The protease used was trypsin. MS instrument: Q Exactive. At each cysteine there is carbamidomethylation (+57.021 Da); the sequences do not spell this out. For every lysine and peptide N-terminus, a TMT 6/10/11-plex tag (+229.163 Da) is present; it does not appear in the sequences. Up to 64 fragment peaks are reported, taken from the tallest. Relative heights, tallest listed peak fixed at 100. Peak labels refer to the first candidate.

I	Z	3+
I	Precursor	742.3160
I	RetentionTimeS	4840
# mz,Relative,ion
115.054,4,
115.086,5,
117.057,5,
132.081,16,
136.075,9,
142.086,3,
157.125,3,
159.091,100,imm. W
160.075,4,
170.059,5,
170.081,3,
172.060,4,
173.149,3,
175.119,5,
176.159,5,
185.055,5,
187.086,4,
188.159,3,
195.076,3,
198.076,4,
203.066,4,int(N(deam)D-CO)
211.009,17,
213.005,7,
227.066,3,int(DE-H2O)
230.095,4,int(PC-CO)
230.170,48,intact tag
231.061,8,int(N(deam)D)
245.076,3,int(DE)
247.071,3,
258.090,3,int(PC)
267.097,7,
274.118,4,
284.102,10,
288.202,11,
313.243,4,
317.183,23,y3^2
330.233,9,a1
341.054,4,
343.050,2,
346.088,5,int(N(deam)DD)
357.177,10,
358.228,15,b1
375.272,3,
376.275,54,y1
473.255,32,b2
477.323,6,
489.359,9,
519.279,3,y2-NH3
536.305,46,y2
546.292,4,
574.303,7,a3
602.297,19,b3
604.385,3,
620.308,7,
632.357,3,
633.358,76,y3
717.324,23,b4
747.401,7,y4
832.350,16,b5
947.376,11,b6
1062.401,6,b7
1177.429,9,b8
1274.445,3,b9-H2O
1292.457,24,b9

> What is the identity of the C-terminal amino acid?
Lysine (K)

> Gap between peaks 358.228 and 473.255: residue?
Between the peaks lies a gap of 115.027, matching aspartate (D), for which the residue mass is 115.027.

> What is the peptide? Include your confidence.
{"QDEN(deam)DDDDDWNPCK": "very strong"}

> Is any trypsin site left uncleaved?
No missed sites.

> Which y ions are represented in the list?
y1, y2, y3 and y4.

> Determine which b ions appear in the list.
b1, b2, b3, b4, b5, b6, b7, b8 and b9.

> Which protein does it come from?
Importin subunit beta-1 (KPNB1, Q14974), residues 333 to 346.